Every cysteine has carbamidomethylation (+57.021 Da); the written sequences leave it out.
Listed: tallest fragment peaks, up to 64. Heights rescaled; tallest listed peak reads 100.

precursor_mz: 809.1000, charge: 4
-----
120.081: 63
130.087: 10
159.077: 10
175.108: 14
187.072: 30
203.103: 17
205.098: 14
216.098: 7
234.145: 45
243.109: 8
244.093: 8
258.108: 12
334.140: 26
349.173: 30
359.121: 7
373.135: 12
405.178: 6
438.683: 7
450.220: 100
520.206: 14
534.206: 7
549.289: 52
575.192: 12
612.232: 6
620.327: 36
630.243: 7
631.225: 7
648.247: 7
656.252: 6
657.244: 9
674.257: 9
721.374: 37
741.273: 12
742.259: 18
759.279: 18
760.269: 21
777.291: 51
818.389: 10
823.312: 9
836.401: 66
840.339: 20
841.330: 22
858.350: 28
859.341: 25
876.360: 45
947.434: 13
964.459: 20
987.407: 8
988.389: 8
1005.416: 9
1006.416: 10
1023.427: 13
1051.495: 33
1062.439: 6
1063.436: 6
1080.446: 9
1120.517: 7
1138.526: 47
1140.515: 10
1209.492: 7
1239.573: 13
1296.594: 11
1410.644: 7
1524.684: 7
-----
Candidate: TTSEDNEVFGEADANQNNGTSSQDTAVTDSK as its M+1 isotope
Posterior probability: 0.90
PTMs: none
Theoretical neutral mass: 3231.3560 Da
Share of listed intensity explained: 86%
Protein match: Myelin basic protein (MBP, P02686)
Species: Homo sapiens
Measured neutral mass: 3232.371 Da (M+1 peak)
Identified fragments: 120.081 imm. F, 130.087 y1-NH3, 159.077 int GT, 175.108 a2, 187.072 int GE, 203.103 b2, 205.098 int FG, 216.098 int SQ, 234.145 y2, 243.109 int NQ, 244.093 int NE, 258.108 int GEA, 334.140 int FGE, 349.173 y3, 359.121 int EDN, 373.135 int GEAD, 405.178 int FGEA, 450.220 y4, 534.206 b5, 549.289 y5, 620.327 y6, 630.243 b6-H2O, 631.225 b6-NH3, 648.247 b6, 721.374 y7, 759.279 b7-H2O, 760.269 b7-NH3, 777.291 b7, 818.389 y8-H2O, 836.401 y8, 858.350 b8-H2O, 859.341 b8-NH3, 876.360 b8, 947.434 y9-NH3, 964.459 y9, 1005.416 b9-H2O, 1006.416 b9-H2O 13C, 1023.427 b9, 1051.495 y10, 1062.439 b10-H2O, 1063.436 b10-H2O 13C, 1080.446 b10, 1120.517 y11-H2O, 1138.526 y11, 1209.492 b11, 1239.573 y12, 1296.594 y13, 1410.644 y14, 1524.684 y15

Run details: Sample from Homo sapiens. Protease used: trypsin. Fragmented by HCD.